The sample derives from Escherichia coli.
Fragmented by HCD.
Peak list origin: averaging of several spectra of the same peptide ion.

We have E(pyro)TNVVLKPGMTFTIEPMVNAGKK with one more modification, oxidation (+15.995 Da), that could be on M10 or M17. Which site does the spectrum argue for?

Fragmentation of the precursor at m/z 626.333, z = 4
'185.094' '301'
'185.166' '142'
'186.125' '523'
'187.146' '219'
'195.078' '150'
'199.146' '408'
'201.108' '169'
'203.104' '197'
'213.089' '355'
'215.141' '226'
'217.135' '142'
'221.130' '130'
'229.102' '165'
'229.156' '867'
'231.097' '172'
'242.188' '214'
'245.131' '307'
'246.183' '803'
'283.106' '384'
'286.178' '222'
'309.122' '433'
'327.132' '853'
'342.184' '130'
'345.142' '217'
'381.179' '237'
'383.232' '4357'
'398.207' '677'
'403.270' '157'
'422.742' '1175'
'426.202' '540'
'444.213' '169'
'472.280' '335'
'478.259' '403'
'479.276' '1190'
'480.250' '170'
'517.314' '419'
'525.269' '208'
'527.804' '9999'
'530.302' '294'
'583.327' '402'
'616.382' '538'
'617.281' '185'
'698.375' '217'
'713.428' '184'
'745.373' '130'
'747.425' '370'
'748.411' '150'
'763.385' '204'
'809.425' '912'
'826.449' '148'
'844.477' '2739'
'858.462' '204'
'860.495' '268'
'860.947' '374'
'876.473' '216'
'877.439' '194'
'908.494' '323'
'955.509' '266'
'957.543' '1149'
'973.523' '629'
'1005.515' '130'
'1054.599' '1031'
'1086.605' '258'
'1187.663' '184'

It sits on M10: E(pyro)TNVVLKPGM(ox)TFTIEPMVNAGKK. M10, not M17, is consistent with y8 2+ at 422.742, y8 at 844.477 and y9 at 973.523.

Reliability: 99%
Peak identities:
ion	m/z
a2	185.094
b2-H2O	195.078
b2	213.089
b3-H2O	309.122
b3	327.132
internal-VNAG	342.184
a4	398.207
y4	403.270
y8 2+	422.742
b4	426.202
y9-H2O 2+	478.259
y5	517.314
b5	525.269
y6	616.382
y7	747.425
y8	844.477
y9-H2O	955.509
y9	973.523
y10	1086.605
y11	1187.663